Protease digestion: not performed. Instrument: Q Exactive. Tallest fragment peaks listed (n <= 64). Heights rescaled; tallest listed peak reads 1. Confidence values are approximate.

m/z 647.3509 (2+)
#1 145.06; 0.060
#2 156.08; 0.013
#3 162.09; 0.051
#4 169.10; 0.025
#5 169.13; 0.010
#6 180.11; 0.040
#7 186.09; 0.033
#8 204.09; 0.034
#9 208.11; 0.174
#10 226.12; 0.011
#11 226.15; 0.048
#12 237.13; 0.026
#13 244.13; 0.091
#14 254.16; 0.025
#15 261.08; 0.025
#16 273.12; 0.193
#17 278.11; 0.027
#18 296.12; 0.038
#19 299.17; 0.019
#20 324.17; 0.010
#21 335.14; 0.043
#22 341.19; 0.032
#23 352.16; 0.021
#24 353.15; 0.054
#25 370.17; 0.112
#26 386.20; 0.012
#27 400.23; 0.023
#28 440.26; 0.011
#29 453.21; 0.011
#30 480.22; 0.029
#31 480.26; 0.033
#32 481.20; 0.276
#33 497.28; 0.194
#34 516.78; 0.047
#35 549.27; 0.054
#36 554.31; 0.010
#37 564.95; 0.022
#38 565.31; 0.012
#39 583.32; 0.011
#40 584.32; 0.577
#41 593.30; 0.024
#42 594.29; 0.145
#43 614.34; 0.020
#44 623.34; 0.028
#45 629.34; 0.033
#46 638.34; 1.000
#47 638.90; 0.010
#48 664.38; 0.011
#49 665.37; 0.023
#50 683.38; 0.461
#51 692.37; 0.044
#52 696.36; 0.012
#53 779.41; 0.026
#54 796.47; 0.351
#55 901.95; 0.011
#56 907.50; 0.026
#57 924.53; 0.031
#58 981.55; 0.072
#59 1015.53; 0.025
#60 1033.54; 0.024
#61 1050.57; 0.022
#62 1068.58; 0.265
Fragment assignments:
145.06 internal SG
169.10 internal PA
186.09 internal GQ
208.11 b2-H2O
226.12 b2
244.13 y3
254.16 internal PR
273.12 internal SGQ
296.12 b3-NH3
299.17 internal GQL
341.19 internal SPR
352.16 b4-H2O
353.15 b4-NH3
370.17 b4
386.20 internal SGQL
400.23 y4
440.26 internal VSPR
480.22 b5-H2O
480.26 y5-NH3
481.20 b5-NH3
497.28 y5
516.78 b10-H2O^2
565.31 b11-H2O^2
583.32 y12^2
584.32 y6
593.30 b6-H2O
594.29 b6-NH3
638.34 parent-H2O^2
665.37 y7-H2O
683.38 y7
692.37 b7-H2O
779.41 b8-H2O
796.47 y8
907.50 y9-NH3
924.53 y9
981.55 y10
1033.54 b10-NH3
1050.57 b10
1068.58 y11
Rank 1: QPSGQLVSPRPAG 0.99
Mods: none | Formula: C55H92N18O18 | Monoisotopic mass: 1292.6837 Da | Backbone bonds with an ion: 10 of 12 | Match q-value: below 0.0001 | Protein match: Matrix metalloproteinase-25 (Mmp25, Q3U435) | Protein positions: 397-409 | Organism: Mus musculus